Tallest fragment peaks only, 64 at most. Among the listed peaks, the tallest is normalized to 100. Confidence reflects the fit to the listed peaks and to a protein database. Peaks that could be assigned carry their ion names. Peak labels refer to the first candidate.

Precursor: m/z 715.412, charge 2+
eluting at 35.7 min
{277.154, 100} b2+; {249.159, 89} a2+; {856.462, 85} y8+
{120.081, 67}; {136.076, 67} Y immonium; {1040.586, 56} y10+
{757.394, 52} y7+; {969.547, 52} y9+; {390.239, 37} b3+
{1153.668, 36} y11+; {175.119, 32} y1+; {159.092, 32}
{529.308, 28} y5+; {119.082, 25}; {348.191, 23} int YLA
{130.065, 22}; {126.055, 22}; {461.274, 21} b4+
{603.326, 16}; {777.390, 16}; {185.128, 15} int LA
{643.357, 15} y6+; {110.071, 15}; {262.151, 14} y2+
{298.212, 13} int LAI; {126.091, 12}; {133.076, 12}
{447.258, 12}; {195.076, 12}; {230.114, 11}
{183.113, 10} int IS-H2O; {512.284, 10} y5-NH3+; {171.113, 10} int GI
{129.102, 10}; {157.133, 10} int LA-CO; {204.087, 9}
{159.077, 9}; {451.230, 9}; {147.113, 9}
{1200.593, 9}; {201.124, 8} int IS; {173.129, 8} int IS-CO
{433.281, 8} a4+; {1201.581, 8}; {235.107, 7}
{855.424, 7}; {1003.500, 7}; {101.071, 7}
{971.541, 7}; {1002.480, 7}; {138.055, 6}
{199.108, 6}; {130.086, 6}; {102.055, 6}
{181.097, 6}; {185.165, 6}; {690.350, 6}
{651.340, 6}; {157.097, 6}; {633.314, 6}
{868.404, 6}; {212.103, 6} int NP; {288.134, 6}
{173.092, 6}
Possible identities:
1. IYLAIVNNPGISR (firm, 99%)
Formula: C65H108N18O18
Intensity explained: 64%
Bonds covered: 9 of 12
Protein: Tiggrin (Tig, Q9VMD9)
Residues: 1680-1692
Protein's organism: Drosophila melanogaster
Order not shown by the fragments: I1-Y2, P9-I11

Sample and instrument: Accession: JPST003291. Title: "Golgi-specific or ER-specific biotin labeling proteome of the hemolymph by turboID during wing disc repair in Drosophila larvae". In terms of species, the sample is from Drosophila melanogaster. Sample conditions: material: larval hemolymph; genotype: fat body Mgat2-V5-TurboID (Golgi-targeted); treatment: wing disc ablation. Digestion was done with trypsin. Acquisition: HCD on Q Exactive.